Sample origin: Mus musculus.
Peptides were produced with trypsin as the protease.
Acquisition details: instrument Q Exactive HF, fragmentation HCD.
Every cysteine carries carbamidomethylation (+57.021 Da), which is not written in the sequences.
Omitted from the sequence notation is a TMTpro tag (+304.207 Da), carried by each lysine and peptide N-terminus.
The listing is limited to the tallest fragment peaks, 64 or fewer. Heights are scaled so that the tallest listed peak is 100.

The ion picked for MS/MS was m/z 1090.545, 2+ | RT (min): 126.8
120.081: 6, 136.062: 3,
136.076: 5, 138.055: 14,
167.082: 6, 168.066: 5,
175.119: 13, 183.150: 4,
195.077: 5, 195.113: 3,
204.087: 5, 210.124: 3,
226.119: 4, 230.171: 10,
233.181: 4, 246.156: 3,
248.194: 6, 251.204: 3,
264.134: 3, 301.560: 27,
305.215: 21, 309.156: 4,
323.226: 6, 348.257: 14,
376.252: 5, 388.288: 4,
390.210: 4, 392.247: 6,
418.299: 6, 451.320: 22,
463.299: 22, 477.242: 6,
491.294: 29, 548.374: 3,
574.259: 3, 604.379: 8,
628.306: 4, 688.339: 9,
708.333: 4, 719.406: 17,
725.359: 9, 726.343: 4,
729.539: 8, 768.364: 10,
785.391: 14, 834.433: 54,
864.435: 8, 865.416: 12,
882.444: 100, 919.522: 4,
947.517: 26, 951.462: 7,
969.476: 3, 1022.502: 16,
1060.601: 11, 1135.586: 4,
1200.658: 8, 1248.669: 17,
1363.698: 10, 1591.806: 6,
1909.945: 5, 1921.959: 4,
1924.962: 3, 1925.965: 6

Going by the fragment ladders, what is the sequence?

Since the precursor at m/z 1090.545 has charge 2+, its neutral mass is 2179.075 Da.

Series: y; read from: C-terminus; start: water plus a proton (19.018):
y1 175.119: +156.101 = R
y2 246.156: +71.037 = A
y4 390.210: +144.054 = possibly G + S (order not shown)
y5 477.242: +87.032 = S
y7 688.339: +211.097 = possibly N + P (order not shown)
y8 785.391: +97.052 = P
y9 882.444: +97.053 = P
What remains between the final y ion and the whole peptide (MH+)? 1297.64 = residues not identified by this step

The b series is read from the N-terminus and starts from a proton (1.007):
b1 491.294: +490.287 = W with the terminal +304.21
b2 604.379: +113.085 = L/I
b3 719.406: +115.027 = D
b4 834.433: +115.027 = D
b5 947.517: +113.084 = L/I
b6 1060.601: +113.084 = L/I

Across the two ladders, b 1060.601 to the complement of y 882.444: 238.05 = residues not identified by this step

What the steps support is WLDDLL<238.05>PP<211.097>S<144.054>AR; they leave the rest open. I and L are not distinguished.

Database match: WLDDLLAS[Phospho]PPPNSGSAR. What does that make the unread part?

AS[Phospho] weighs 238.035, for the gap of 238.05.
PN weighs 211.096, for the gap of 211.097.
GS weighs 144.053, for the gap of 144.054.
Whole peptide: calculated 2179.064 Da, measured 2179.075.

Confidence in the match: secure, 99%
Peak annotations:
y1 175.12
int(PP) 195.11
y2 246.16
tag ion 305.22
int(PPN) 309.16
y4 390.21
a1 463.30
y5 477.24
b1 491.29
y6-17 574.26
b2 604.38
y7 688.34
b3 719.41
y8-17 768.36
y8 785.39
b4 834.43
y9-18 864.44
y9-17 865.42
y9 882.44
a5 919.52
b5 947.52
y10-98 951.46
y11-98 1022.50
b6 1060.60
y12-98 1135.59
b8-98 1200.66
y13-98 1248.67
y14-98 1363.70
y16-98 1591.81